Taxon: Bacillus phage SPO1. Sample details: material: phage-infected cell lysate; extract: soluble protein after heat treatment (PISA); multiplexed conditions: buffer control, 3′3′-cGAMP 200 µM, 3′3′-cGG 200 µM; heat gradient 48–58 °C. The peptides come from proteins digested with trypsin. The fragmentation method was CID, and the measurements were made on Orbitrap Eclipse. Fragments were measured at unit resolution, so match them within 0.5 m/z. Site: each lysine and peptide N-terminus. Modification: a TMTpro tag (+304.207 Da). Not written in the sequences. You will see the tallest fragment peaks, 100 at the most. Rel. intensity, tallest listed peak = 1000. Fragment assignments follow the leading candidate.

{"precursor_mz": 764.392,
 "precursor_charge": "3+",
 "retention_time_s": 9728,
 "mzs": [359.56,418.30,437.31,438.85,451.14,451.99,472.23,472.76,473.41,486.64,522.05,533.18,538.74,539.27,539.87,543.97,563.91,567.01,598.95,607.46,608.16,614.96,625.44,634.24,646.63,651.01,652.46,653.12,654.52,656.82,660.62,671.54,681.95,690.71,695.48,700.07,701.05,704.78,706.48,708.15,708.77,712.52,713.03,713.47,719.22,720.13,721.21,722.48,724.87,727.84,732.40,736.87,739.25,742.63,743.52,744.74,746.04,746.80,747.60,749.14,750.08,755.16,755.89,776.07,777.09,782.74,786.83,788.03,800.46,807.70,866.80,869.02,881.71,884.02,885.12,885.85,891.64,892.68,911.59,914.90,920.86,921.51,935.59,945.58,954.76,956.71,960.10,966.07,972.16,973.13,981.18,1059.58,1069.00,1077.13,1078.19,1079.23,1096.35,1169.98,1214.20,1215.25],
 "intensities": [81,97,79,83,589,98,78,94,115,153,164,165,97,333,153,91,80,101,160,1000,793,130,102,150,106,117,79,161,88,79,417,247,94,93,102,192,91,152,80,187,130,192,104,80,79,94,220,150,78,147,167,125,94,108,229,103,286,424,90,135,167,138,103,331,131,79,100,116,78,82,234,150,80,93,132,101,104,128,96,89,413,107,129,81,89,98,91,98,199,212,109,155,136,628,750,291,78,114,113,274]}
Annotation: 451.14: y3, 451.99: y3 M+1, 522.05: y4, 539.27: y9^2, 607.46: b8^2, 651.01: y5, 660.62: y11^2, 719.22: b3, 776.07: b4, 777.09: b4 M+1, 786.83: y14^2, 885.12: b13^2, 920.86: b14^2, 972.16: b6, 1077.13: y9
Peptide call: IDWGPVNQPISEEAFER, almost certain, 99%
Mods: only the fixed ones
Elemental formula: C97[13C]7H156N24[15N]2O32
Calculated mass: 2290.1555 Da
Explained intensity: 28%
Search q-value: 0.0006